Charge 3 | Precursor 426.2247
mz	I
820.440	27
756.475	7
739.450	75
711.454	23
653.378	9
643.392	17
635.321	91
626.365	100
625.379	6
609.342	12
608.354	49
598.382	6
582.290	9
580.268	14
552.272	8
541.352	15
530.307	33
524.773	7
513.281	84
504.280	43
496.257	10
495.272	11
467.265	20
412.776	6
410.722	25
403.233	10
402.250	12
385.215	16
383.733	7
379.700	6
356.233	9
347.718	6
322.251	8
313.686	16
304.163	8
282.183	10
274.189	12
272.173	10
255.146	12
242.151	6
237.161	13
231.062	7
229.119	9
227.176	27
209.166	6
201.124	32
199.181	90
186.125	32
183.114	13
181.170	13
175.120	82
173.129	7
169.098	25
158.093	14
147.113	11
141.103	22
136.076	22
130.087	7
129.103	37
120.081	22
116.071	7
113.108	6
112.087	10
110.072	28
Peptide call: LDDLK[Carbamidomethyl]MTVER (strong)
Monoisotopic mass: 1275.6493 Da
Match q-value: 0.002
Neutral mass: 1275.652 Da
Peaks accounted for: y1 +R 175.120, y2 +E 304.163, y3 +V 403.233, y4 +T 504.280, y5 +M 635.321, y6 +K[Carbamidomethyl] 820.440, y6^2 410.722, y7^2 +L 467.265, y8^2 +D 524.773, y9^2 +D 582.290, b2 +LD 229.119, y1-NH3 158.093, a2 201.124, immonium R-NH3 112.087

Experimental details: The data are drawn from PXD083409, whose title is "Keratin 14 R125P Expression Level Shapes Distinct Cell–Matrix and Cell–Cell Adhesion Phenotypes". Sample species: Homo sapiens. The study asks how the expression level of the dominant keratin 14 R125P mutation, which causes epidermolysis bullosa simplex, reshapes the adhesome and matrisome. Integrin adhesion complexes were isolated from isogenic human keratinocyte lines expressing defined ratios of wild-type and mutant K14 and quantified by label-free spectral-count proteomics. Proteins were subjected to digestion with trypsin. Mass spectrometer used: Q Exactive HF.